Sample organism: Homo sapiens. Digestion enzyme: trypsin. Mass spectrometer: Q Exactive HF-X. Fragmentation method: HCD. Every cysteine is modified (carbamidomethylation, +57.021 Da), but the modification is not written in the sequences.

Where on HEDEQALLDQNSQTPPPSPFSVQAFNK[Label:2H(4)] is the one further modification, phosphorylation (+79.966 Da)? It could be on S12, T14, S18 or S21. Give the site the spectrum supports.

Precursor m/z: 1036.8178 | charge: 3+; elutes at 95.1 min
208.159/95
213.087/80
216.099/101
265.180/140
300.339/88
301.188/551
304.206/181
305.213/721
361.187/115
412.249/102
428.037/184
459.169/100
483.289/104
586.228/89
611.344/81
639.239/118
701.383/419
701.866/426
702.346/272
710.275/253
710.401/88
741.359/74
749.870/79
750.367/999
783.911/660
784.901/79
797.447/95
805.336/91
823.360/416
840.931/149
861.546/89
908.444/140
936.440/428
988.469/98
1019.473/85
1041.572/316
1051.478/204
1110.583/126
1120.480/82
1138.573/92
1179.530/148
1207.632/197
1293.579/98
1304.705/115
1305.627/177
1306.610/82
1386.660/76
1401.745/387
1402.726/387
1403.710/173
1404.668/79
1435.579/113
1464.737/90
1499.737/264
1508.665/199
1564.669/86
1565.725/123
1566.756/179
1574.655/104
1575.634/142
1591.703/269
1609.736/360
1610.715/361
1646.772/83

It sits on S18: HEDEQALLDQNSQTPPPS[Phospho]PFSVQAFNK[Label:2H(4)]. It is S18, and not S21, that fits y7 at 797.447 and y9 at 1041.572. Supporting ion data: y13(2+) at 750.367, y13 at 1499.737 and b14 at 1609.736. Fit: S18, not T14. y13(2+) at 750.367, y13 at 1499.737 and b14 at 1609.736 can be matched with the modification on S18, but not with it on S12.

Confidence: very strong, 99%
Explained peaks:
216.10	int. SQ
265.18	y2
412.25	y3
483.29	y4
611.34	y5
639.24	b5
701.38	y13-H3PO4(2+)
710.28	b6
710.40	y6
741.36	y13-H2O(2+)
750.37	y13(2+)
797.45	y7
805.34	b7-H2O
823.36	b7
908.44	y16(2+)
936.44	b8
1041.57	y9
1051.48	b9
1110.58	y10-H3PO4
1179.53	b10
1207.63	y11-H3PO4
1293.58	b11
1304.71	y12-H3PO4
1305.63	y11
1401.75	y13-H3PO4
1499.74	y13
1508.67	b13
1591.70	b14-H2O
1609.74	b14